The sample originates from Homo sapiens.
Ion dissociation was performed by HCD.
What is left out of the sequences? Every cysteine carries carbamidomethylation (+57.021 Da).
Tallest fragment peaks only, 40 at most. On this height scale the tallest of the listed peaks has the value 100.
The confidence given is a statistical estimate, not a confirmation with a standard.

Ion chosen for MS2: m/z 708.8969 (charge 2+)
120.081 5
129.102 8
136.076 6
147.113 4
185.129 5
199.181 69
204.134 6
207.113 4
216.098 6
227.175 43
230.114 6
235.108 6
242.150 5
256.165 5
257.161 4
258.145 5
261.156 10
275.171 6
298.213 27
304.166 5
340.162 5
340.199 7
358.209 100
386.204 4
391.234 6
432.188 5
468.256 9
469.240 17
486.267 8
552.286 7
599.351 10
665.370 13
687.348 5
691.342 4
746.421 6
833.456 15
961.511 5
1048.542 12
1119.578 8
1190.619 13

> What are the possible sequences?
LIAASQSFLQPGGK, high, 99%

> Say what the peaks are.
immonium F	120.081
y1-H2O	129.102
y1	147.113
int IA	185.129
a2	199.181
y2	204.134
int SF-CO	207.113
int SQ	216.098
b2	227.175
int AAS	230.114
int SF	235.108
int LQ	242.150
int IAA	256.165
y3	261.156
b3	298.213
int QPGG	340.162
y4-H2O	340.199
y4	358.209
y5-NH3	469.240
y5	486.267
y6	599.351
y7	746.421
y8	833.456
y9	961.511
y10	1048.542
y11	1119.578
y12	1190.619

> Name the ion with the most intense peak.
m/z 358.209, ion y4, the last 4 residues (PGGK), charge 1+.

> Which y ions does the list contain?
y1, y2, y3, y4, y5, y6, y7, y8, y9, y10, y11 and y12.